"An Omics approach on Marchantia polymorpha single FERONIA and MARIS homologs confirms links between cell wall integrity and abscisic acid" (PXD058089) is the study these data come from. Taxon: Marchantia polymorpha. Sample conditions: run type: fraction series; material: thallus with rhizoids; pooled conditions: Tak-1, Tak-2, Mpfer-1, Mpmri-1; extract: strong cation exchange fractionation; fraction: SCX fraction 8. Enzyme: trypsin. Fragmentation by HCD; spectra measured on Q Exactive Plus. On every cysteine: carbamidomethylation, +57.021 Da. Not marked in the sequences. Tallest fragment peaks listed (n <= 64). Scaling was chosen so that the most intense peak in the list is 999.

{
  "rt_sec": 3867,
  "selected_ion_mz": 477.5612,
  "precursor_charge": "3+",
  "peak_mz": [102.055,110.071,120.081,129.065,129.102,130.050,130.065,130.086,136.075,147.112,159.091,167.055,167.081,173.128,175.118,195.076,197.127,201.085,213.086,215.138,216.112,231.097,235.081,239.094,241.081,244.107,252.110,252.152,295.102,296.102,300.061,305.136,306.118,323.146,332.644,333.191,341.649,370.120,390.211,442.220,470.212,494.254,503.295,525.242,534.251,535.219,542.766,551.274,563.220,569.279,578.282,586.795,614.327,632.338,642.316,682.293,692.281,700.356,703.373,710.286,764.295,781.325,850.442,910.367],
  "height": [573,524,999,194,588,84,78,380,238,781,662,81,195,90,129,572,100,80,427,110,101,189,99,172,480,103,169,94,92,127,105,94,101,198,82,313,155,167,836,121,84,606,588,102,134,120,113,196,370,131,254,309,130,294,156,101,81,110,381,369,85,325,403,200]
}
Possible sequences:
#1 EEANHFAELGWK, very strong
Elemental formula: C65H91N17O20; Calculated mass: 1429.6626 Da; Share of listed intensity explained: 73%; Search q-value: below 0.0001; Measured neutral mass: 1429.662 Da; Residues the ladder does not order: none
Marked peaks: 102.055 (a1+) | 110.071 (immonium H) | 120.081 (immonium F) | 129.102 (y1-H2O+) | 130.086 (y1-NH3+) | 147.112 (y1+) | 159.091 (immonium W) | 201.085 (int EA) | 216.112 (int GW-CO) | 231.097 (a2+) | 241.081 (b2-H2O+) | 244.107 (int GW) | 252.110 (int NH) | 252.152 (y4++) | 323.146 (int ANH) | 333.191 (y2+) | 390.211 (y3+) | 470.212 (int ANHF) | 494.254 (y8++) | 503.295 (y4+) | 542.766 (y9-NH3++) | 551.274 (y9++) | 563.220 (b5-H2O+) | 578.282 (y10-NH3++) | 586.795 (y10++) | 614.327 (y5-H2O+) | 632.338 (y5+) | 642.316 (y11-H2O++) | 703.373 (y6+) | 710.286 (b6-H2O+) | 781.325 (b7-H2O+) | 850.442 (y7+) | 910.367 (b8-H2O+)